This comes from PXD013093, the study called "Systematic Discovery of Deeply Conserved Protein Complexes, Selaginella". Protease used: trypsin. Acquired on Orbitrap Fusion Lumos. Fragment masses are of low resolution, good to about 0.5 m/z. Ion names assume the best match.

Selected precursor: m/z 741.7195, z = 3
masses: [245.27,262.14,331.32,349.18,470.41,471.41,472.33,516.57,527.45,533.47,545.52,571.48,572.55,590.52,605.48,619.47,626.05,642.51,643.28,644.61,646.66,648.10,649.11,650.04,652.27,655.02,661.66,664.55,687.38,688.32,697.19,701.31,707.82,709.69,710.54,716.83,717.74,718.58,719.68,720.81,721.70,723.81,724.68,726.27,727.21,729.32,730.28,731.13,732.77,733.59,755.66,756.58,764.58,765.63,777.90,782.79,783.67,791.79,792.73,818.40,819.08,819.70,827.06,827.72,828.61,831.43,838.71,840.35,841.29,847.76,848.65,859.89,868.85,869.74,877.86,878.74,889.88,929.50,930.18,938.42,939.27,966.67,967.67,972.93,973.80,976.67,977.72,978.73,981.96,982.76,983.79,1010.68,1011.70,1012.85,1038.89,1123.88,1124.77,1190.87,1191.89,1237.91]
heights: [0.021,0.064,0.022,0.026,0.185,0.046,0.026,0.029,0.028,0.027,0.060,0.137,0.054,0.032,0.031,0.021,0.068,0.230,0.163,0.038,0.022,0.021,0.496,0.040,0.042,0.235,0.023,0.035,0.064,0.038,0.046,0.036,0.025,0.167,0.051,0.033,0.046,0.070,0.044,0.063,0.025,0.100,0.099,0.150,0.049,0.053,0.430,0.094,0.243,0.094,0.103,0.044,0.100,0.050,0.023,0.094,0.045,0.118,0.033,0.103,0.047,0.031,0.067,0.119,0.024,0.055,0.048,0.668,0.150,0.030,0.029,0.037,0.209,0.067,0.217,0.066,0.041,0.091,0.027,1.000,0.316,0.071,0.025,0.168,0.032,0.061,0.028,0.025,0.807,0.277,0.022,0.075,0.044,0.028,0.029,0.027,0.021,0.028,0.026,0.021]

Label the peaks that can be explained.
b2-NH3 at 245.27; b3-H2O at 331.32; y4 at 470.41; y4 M+1 at 471.41; b5-H2O at 527.45; b5 at 545.52; y5 at 571.48; y5 M+1 at 572.55; y11++ at 590.52; y6 or b6 at 642.51; y12++ at 648.10; y19+++ at 655.02; b14-H2O++ at 726.27; y7 at 755.66; y7 M+1 at 756.58; y15-H2O++ or b15-H2O++ at 782.79; y15++ or b15++ at 791.79; b16++ at 827.06; y16++ at 840.35; b17-H2O++ or y8 at 868.85; b17++ at 877.86; y18++ at 938.42; y19++ at 981.96

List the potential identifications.
FNSPVPSTVDHSSILATPPTR, almost certain

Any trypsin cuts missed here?
Missed cleavages: none.

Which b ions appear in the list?
b5, b16 and b17.